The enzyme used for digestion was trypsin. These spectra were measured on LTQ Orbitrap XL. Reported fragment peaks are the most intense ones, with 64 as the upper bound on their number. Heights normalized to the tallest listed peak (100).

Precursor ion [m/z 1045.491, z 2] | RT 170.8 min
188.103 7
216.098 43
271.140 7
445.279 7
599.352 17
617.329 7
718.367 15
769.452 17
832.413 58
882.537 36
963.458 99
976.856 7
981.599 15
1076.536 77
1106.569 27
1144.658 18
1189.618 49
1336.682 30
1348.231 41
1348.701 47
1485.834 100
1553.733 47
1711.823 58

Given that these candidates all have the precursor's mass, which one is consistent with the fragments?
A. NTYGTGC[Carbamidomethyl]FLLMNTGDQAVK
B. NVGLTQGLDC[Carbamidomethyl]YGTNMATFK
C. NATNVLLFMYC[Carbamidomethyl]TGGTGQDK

Selected: A, NTYGTGC[Carbamidomethyl]FLLMNTGDQAVK.

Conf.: very strong, 99%
Labelled peaks: 188.103 a2+; 216.098 b2+; 445.279 y4+; 617.329 y6+; 718.367 y7+; 832.413 y8+; 963.458 y9+; 1076.536 y10+; 1189.618 y11+; 1336.682 y12+; 1553.733 y14+; 1711.823 y16+